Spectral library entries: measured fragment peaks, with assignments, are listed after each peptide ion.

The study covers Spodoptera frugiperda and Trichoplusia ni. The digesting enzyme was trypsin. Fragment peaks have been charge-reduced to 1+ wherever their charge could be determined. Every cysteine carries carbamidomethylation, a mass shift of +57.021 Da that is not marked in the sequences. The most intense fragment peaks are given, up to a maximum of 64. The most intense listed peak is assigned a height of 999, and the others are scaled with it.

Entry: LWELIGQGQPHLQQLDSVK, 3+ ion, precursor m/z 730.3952
110.07 118 Imm-H
120.08 162
129.07 103
129.10 332 y1-H2O
130.07 119
130.09 369 y1-NH3
132.08 128
136.08 164
141.10 871
143.12 152 int IG-CO
147.11 592 y1
157.13 127
159.09 185 Imm-W
171.11 152 int IG
173.13 97
175.12 212
183.15 130
186.09 263 int GQ
187.09 265
187.14 142
197.13 100
199.18 124
201.12 199 int LD-CO
211.14 102
213.07 114
215.14 228 int EL-CO
226.12 157 int QP
229.12 183 int LD
235.12 128 int PH
241.06 99
242.15 144 int LQ
243.13 248 int EL
258.11 125
260.20 164
272.18 584 a2
279.13 629
300.17 762 b2
312.15 121
316.13 208 int WE
333.21 226 y3
340.19 116
355.16 198
371.23 98
426.20 121
429.21 521 b3
500.28 122
517.30 168
542.30 127 b4
630.38 181
663.35 148
817.44 136 y7
832.44 155
846.40 219
859.49 130
876.37 438
930.53 191 y8
974.51 356
1067.59 194 y9
1146.62 163 y10-H2O
1164.64 999 y10
1274.67 150
1349.71 157 y12
1534.80 398 y14
1647.88 143 y15
Match confidence: very strong

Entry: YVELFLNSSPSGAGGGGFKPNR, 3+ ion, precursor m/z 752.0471
110.07 32
120.08 253 Imm-F
129.10 57
136.08 431 Imm-Y
147.11 40
157.10 33 int SP-CO
175.12 88 y1
185.09 43 int SP
197.13 34
201.12 30 int VE-CO
202.08 74 int NS
215.14 105 int EL-CO
225.12 30 int EL-H2O
228.13 56 int LN
229.12 62 int VE
233.16 155 int LF-CO
235.14 548 a2
242.11 25 int PSG
243.13 114 int EL
244.09 43
261.16 160 int LF
263.14 370 b2
271.10 30
272.12 79 int SSP
313.15 30 int PSGA
315.17 23 int LNS
342.20 39 int VEL
357.18 40
372.19 46 int ELF-H2O
375.20 24 int FLN
386.21 285 y3
390.20 77 int ELF
392.18 256 b3
463.23 27
477.27 30 a4
504.24 34
505.26 65 b4
514.31 46 y4
633.31 31
675.31 94
718.40 25 y6
734.33 77
748.34 33
775.42 41 y7
816.40 25
832.44 60 y8
887.39 75
889.46 304 y9
960.50 88 y10
991.44 100
1017.52 194 y11
1102.47 38
1104.55 190 y12
1119.49 38
1183.60 52 y13-H2O
1201.61 999 y13
1270.62 22 y14-H2O
1288.64 239 y14
1375.67 134 y15
1472.69 63 y16-NH3
1489.71 155 y16
1585.77 40 y17-NH3
1602.79 87 y17
1750.85 28
Match confidence: very strong